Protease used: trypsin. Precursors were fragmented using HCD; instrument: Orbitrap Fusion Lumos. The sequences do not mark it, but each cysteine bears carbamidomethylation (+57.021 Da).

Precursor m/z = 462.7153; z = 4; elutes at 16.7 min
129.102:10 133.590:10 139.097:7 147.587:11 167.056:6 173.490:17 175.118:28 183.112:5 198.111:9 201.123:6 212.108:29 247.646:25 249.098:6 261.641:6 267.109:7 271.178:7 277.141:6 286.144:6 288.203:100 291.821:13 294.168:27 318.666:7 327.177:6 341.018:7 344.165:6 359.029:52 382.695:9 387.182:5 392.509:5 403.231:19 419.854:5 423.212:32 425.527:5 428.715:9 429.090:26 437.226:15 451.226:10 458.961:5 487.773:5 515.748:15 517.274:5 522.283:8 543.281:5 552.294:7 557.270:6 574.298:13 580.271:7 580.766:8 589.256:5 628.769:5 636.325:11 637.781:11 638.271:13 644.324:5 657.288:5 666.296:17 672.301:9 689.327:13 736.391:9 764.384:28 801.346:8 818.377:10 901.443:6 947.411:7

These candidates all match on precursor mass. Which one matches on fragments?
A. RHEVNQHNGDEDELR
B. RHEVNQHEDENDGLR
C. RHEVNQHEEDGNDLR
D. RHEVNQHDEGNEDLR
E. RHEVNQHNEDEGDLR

Select C (RHEVNQHEEDGNDLR).

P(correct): 0.99
Ions assigned:
b2^2	147.587
y1	175.118
b3^2	212.108
HE-18 internal	249.098
b4^2	261.641
HE internal	267.109
y2-17	271.178
b2-17	277.141
y2	288.203
b2	294.168
b5^2	318.666
b8^3	344.165
b6^2	382.695
b9^3	387.182
y3	403.231
b3	423.212
b10^3	425.527
b7^2	451.226
b8^2	515.748
y4	517.274
b4	522.283
y5-17	557.270
y5	574.298
b9^2	580.271
b10-18^2	628.769
b5	636.325
b10^2	637.781
b11-18^2	657.288
b11^2	666.296
y6-17	672.301
y6	689.327
a6	736.391
b6	764.384
y7-17	801.346
y7	818.377
b7	901.443
y8	947.411